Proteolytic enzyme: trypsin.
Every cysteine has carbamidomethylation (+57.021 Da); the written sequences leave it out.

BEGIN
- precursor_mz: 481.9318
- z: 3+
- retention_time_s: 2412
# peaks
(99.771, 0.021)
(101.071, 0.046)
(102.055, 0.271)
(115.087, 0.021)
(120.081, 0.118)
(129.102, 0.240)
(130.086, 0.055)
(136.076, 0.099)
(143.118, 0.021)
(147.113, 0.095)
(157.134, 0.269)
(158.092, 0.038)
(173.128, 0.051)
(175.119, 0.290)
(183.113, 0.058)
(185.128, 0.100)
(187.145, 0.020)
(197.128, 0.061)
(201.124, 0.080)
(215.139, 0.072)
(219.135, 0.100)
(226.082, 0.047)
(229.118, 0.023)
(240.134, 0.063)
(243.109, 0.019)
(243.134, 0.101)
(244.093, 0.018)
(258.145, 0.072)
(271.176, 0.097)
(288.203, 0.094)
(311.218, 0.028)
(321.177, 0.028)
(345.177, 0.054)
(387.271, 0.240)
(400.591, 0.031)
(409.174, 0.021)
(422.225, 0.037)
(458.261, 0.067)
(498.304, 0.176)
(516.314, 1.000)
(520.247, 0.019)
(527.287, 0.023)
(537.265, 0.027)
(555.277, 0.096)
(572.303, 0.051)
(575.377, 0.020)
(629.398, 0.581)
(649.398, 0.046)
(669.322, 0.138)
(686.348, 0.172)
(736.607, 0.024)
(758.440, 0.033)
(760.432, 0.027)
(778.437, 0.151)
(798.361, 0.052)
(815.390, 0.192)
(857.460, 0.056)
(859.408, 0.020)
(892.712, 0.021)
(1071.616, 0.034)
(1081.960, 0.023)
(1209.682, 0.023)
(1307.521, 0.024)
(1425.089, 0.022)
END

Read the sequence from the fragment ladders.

From precursor m/z 481.9318 and charge 3+, the neutral mass comes to 1442.774 Da.

y series | from C-terminus | start H2O + H+ (19.018):
y1 175.119: +156.101 = R
y2 288.203: +113.084 = L/I
y3 387.271: +99.068 = V
y4 516.314: +129.043 = E
y5 629.398: +113.084 = L/I
y6 758.440: +129.042 = E
MH+ minus the last y ion: 685.34 = an open gap

The b ladder begins at 1.007 (a proton) and is read from the N-terminus:
b2 258.145: +257.138 = perhaps E + K, or R + T (order unknown)
b3 345.177: +87.032 = S
b4 458.261: +113.084 = L/I
b5 572.303: +114.042 = N
b6 686.348: +114.045 = N
b7 815.390: +129.042 = E

Combined: [257.138]SLNNELEVLR. These steps give only the mass of each gap. Leu and Ile weigh the same, so both are written L.

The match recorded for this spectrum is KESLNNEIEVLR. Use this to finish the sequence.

KE weighs 257.138, for the gap of 257.138.
Peptide mass: 1442.773 Da (calculated).

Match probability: 0.99
What each peak is:
102.055 → immonium E
158.092 → y1-NH3
173.128 → int. SL-CO
175.119 → y1
183.113 → int. SL-H2O
201.124 → int. SL
215.139 → int. EI-CO
226.082 → int. NE-H2O
229.118 → int. EV
240.134 → b2-H2O
243.134 → int. EI
244.093 → int. NE
258.145 → b2
271.176 → y2-NH3
288.203 → y2
345.177 → b3
387.271 → y3
458.261 → b4
498.304 → y4-H2O
516.314 → y4
555.277 → b5-NH3
572.303 → b5
629.398 → y5
669.322 → b6-NH3
686.348 → b6
758.440 → y6
798.361 → b7-NH3
815.390 → b7